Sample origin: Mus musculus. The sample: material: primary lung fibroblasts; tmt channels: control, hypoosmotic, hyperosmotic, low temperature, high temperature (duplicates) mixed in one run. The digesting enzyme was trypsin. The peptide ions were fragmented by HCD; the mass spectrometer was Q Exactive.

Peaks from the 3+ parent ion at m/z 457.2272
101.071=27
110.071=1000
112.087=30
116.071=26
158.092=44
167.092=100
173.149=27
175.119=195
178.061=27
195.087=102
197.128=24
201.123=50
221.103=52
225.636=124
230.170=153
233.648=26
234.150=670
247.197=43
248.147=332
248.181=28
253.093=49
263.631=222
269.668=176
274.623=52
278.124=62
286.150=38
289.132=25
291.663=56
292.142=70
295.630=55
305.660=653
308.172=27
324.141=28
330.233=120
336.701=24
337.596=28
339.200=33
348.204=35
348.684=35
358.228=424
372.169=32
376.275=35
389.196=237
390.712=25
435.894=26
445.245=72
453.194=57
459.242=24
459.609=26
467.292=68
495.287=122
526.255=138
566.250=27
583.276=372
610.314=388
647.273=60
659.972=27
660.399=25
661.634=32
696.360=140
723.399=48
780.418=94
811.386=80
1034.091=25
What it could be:
1) (+229.16)-QHDLGHM(+15.99)MR (0.95)
2) (+229.16)-QHDLGHMM(+15.99)R (0.05)
Mods: a TMT 6/10/11-plex tag on the N-terminus and oxidation on M7
Theoretical neutral mass: 1368.6594 Da
Explained intensity: 75%
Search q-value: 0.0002
From protein: Fibronectin (Fn1, P11276)
Precursor neutral mass: 1368.660 Da
Peaks accounted for, assuming the first:
Imm-Q	101.071
Imm-H	110.071
Imm-R-NH3	112.087
y1-NH3	158.092
int(GH-CO)	167.092
y1	175.119
int(GH)	195.087
cleaved tag	230.170
b2²⁺	248.147
int(HD)	253.093
y4-CH4SO²⁺	263.631
y2-NH3	289.132
y5-CH4SO²⁺	292.142
y4²⁺	295.630
b3²⁺	305.660
int(LGH)	308.172
y5²⁺	324.141
a1	330.233
b1	358.228
y6-NH3²⁺	372.169
y3-CH4SO	389.196
b5²⁺	390.712
p-CH4SO³⁺	435.894
y3	453.194
b6²⁺	459.242
a2	467.292
b2	495.287
y4-CH4SO	526.255
y5-CH4SO	583.276
b3	610.314
y5	647.273
y6-CH4SO	696.360
b4	723.399
b5	780.418
y7-CH4SO	811.386